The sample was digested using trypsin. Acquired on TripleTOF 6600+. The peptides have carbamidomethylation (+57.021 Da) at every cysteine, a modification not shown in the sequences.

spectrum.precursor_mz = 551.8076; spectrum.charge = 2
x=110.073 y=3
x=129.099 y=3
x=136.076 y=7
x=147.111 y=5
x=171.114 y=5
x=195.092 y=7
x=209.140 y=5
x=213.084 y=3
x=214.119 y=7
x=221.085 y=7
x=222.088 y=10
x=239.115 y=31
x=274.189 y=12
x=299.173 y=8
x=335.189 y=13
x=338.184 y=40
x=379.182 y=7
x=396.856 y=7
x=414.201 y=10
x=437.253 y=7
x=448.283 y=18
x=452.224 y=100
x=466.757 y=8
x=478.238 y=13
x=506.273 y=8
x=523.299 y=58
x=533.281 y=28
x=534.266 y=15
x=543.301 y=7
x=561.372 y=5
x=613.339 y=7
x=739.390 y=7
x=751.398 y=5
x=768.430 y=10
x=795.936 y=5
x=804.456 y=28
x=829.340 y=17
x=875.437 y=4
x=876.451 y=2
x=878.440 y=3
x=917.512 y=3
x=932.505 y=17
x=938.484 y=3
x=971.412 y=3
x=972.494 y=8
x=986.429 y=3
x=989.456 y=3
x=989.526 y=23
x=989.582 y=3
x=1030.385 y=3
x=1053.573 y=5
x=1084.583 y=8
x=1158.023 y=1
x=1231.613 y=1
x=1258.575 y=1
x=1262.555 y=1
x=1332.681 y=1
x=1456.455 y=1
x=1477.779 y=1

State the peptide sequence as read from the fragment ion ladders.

The precursor appears at m/z 551.8076 with charge 2+; its neutral mass is 1101.601 Da.

y series | from C-terminus | start H2O + H+ (19.018):
y1 147.111: +128.093 = K
y3 335.189: +188.078 = possibly G + M, or S + T
y4 448.283: +113.094 = L/I
y5 561.372: +113.089 = L/I
y7 804.456: +243.084 = possibly D + Q, or E + N, or G + W
y8 932.505: +128.049 = Q
y9 989.526: +57.021 = G
Interval from the last y ion to the full peptide (MH+): 113.08 = L/I

b ions, from the N-terminus, starting at a proton (1.007):
b2 171.114: +170.107 = possibly A + V, or G + L/I
b3 299.173: +128.059 = Q
b4 414.201: +115.028 = D
b? 768.430: +354.229 = residues left unassigned
The whole peptide (MH+ - H2O) lies 316.17 above the last b ion, matching residues left unassigned

Joining the ladders at b 414.201 and y 561.372: 128.04 = Q

Reading, N- to C-terminus: LGQDQLL[188.078]K (unresolved stretches are given as masses). Any L could be I.

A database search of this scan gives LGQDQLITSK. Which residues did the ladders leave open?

TS weighs 188.080, for the gap of 188.078.
Its calculated mass is 1101.603 Da, and the precursor gives 1101.601.

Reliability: 99%
Peak annotations: 147.111 [y_1], 171.114 [b_2], 299.173 [b_3], 335.189 [y_3], 414.201 [b_4], 448.283 [y_4], 466.757 [y_8(2+)], 543.301 [prec-17(2+)], 561.372 [y_5], 751.398 [b_7-17], 768.430 [b_7], 804.456 [y_7], 932.505 [y_8], 938.484 [b_9-18], 972.494 [y_9-17], 989.526 [y_9]